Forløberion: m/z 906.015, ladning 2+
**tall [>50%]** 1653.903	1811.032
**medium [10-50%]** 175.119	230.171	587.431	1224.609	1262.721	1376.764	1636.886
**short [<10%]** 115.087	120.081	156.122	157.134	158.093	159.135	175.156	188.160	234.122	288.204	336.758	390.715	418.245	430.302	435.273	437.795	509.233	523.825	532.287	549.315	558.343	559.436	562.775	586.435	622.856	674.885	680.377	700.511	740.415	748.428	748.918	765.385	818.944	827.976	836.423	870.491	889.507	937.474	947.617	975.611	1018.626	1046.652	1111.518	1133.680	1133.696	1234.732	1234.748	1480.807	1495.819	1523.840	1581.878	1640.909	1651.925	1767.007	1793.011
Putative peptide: [TMT6plex]-K[TMT6plex]IC[Propionamide]TASENFLR 99%
Modifications: a TMT 6/10/11-plex tag on the N-terminus, a TMT 6/10/11-plex tag on K1 and propionamide on C3
Elemental formula: C74[13C]8H137N19[15N]2O22S
Explained intensity: 57%
Cleavages seen: 10 of 10
From protein: Neuronal membrane glycoprotein M6-a (Gpm6a, P35802)
Position in protein: 190-200
Protein's organism: Mus musculus
Ion assignments:
120.081 → immonium F
158.093 → y1-NH3
175.119 → y1
230.171 → cleaved tag
288.204 → y2
418.245 → y3-NH3
435.273 → y3
523.825 → b5++
532.287 → y4-NH3
549.315 → y4
558.343 → b6-H2O++
559.436 → a1
587.431 → b1
622.856 → b7-H2O++
680.377 → b8-NH3++
700.511 → b2
765.385 → y6
836.423 → y7
937.474 → y8
947.617 → a4
975.611 → b4
1046.652 → b5
1111.518 → y9
1133.680 → b6
1224.609 → y10
1234.732 → a7
1262.721 → b7
1376.764 → b8
1523.840 → b9
1811.032 → precursor

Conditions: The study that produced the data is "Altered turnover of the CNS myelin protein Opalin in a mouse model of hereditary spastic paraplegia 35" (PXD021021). Taxonomy: Mus musculus. Proteolytic enzyme: trypsin. Spectrometer: LTQ Orbitrap Velos. Multiply charged fragments may be listed at their singly charged m/z, since the data were charge-deconvoluted.